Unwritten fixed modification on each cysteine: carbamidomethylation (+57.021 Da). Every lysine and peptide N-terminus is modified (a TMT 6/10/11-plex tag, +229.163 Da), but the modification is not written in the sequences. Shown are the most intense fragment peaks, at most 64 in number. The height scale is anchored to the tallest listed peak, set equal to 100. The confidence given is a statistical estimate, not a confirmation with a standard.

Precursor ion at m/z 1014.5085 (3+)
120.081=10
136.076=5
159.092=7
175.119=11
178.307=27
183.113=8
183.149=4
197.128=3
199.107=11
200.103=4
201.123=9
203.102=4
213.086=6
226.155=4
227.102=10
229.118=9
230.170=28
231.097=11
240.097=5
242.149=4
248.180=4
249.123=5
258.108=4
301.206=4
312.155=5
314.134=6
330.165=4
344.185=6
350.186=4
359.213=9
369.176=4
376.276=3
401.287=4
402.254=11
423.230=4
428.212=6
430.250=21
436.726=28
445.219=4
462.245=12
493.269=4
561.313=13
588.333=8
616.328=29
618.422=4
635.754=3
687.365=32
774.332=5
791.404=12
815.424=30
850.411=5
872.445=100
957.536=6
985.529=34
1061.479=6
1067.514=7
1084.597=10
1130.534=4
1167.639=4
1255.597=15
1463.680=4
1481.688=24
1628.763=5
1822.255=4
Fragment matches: y1 +R (175.119); y3 +WT (462.245); y4 +V (561.313); y6 +TE (791.404); y8 +FE (1067.514); y10 +ST (1255.597); y12 +PE (1481.688); y13 +F (1628.763); b1 +E (359.213); b2 +A (430.250); b3 +W (616.328); b4 +A (687.365); b5 +Q (815.424); b6 +G (872.445); b7 +L (985.529); b8 +V (1084.597); y3-NH3 (445.219); y12-H2O (1463.680); b9-H2O (1167.639); a2 (402.254); a3 (588.333); a7 (957.536); internal-VT-H2O (183.113); internal-PE-CO (199.107); internal-AQ (200.103); internal-VT (201.123); internal-TE-CO (203.102); internal-TE-H2O (213.086); internal-PE (227.102); internal-EV (229.118); internal-TE (231.097); internal-TF (249.123); internal-VTE-H2O (312.155); internal-PES (314.134); internal-VTE (330.165); F immonium (120.081); W immonium (159.092); cleaved tag (230.170)
Rank 1: EAWAQGLVTEVFPESTFETEVWTR, confident, 99%
PTMs: only the fixed ones
Formula: C137[13C]4H206N31[15N]O43
Monoisotopic mass: 3040.5021 Da
Precursor error: +0.5 ppm
Intensity explained: 77%

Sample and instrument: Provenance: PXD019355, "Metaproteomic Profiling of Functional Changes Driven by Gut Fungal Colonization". The sample was obtained from Mus musculus. Experimental condition: material: jejunal tissue. Protease used: trypsin. Instrument and fragmentation method: Orbitrap Fusion Lumos, HCD.